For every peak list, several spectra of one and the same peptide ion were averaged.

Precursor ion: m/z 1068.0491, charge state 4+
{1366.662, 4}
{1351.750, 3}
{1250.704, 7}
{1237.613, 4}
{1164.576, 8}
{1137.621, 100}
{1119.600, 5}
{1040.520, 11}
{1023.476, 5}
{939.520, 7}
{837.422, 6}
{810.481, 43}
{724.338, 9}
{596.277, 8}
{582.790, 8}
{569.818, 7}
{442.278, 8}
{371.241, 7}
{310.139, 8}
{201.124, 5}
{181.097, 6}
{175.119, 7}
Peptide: VEVQGDLNNALTQPQN[Deamidated]QQQLNNVAVNSTLPTEPATVAPVR
Probability: 0.10
Also possible: VEVQGDLNNALTQPQNQQQLNN[Deamidated]VAVNSTLPTEPATVAPVR (confidence 0.10); VEVQGDLNNALTQPQNQQQLN[Deamidated]NVAVNSTLPTEPATVAPVR (confidence 0.10); VEVQGDLNNALTQPQNQQQLNNVAVN[Deamidated]STLPTEPATVAPVR (confidence 0.10); another sequence or form (confidence 0.60)
Same sequence; the site is what is uncertain.
Fragment assignments under the best match: 175.119 y1 | 371.241 y3 | 442.278 y4 | 810.481 y8 | 939.520 y9 | 1137.621 y11 | 1250.704 y12 | 1351.750 y13 | 1040.520 b10 | 1119.600 y11-H2O | 724.338 b7-NH3 | 837.422 b8-H2O | 1023.476 b10-NH3 | 1237.613 b12-NH3 | 201.124 a2

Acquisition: organism=Escherichia coli. Ions fragmented via HCD.